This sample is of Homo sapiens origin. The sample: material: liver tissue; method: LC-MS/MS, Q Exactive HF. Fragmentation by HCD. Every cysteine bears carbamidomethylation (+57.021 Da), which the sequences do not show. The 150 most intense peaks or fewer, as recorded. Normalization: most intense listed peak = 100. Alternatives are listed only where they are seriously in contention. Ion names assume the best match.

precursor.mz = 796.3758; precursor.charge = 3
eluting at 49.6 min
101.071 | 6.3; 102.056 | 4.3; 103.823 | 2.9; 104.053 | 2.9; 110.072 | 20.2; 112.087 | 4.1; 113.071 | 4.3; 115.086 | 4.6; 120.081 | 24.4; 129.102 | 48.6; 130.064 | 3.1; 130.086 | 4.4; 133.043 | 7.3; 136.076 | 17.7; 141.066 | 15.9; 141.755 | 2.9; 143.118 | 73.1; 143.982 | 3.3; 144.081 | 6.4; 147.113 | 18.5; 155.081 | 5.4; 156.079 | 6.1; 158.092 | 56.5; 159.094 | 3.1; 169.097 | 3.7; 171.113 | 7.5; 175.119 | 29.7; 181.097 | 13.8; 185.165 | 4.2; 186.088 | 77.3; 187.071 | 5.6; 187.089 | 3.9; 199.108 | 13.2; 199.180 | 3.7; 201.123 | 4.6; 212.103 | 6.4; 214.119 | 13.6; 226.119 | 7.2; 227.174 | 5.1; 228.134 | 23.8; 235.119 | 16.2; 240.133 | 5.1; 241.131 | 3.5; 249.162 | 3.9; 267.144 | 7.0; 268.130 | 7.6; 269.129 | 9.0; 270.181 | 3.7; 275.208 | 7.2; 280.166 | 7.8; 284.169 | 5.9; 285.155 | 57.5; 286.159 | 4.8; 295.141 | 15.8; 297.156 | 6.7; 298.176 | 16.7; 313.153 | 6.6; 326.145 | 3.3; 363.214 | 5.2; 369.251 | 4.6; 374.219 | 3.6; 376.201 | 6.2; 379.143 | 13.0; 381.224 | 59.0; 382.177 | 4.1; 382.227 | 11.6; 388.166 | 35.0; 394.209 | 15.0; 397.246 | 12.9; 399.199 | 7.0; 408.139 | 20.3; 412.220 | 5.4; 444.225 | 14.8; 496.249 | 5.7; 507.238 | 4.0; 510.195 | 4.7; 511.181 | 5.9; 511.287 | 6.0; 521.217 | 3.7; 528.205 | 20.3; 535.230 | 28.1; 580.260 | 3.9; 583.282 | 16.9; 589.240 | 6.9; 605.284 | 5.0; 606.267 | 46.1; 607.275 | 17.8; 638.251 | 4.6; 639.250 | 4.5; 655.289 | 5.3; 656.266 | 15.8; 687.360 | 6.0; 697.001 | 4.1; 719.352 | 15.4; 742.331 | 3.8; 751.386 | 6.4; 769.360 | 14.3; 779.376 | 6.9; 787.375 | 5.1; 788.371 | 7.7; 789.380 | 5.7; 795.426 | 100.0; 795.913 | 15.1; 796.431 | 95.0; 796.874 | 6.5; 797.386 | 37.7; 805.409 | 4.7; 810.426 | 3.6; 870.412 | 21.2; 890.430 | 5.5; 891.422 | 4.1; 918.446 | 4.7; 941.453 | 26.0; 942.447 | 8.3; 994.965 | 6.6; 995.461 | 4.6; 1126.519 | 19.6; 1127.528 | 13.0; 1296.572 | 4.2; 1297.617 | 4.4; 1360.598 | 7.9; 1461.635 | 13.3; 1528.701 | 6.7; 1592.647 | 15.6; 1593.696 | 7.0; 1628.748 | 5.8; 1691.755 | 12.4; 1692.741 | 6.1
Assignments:
- 147.113: y_1 +K
- 284.169: y_2 +H
- 381.224: y_3 +P
- 583.282: y_5 +SD
- 769.360: y_6 +W
- 870.412: y_7 +T
- 941.453: y_8 +A
- 1126.519: y_10 +GQ
- 1360.598: y_12 +SM[Oxidation]
- 1461.635: y_13 +T
- 1691.755: y_15 +VM
- 994.965: y_18++ +PTV
- 186.088: b_2 +NA
- 285.155: b_3 +V
- 399.199: b_4 +N
- 496.249: b_5 +P
- 129.102: y_1-H2O
- 130.086: y_1-NH3
- 363.214: y_3-H2O
- 267.144: b_3-H2O
- 268.130: b_3-NH3
- 382.177: b_4-NH3
- 158.092: a_2
- 280.166: PTV-H2O internal
- 295.141: NPT-H2O internal
- 298.176: PTV internal
- 313.153: NPT internal
- 397.246: PTVV internal
- 412.220: VNPT internal
- 101.071: imm. Q
- 104.053: imm. M
- 110.072: imm. H
- 159.094: a_2 M+1
- 187.089: b_2 M+1
- 286.159: b_3 M+1
- 382.227: y_3 M+1
- 995.461: y_18++ M+1
- 1127.528: y_10 M+1
Peptide candidates:
  NAVNPTVVMTSM[Oxidation]GQATWSDPHK: 0.99
Modified residues: oxidation on M12
Formula: C101H159N29O34S2
Monoisotopic mass: 2386.1046 Da
Explained intensity: 37%
Bonds covered: 15 of 21
From protein: L-xylulose reductase (DCXR, Q7Z4W1)
Position in protein: 175-196
Observed mass: 2386.106 Da
Residues whose order the peaks leave open: N1-A2, T6-V7, V8-M9, S11-M12, G13-Q14, S18-D19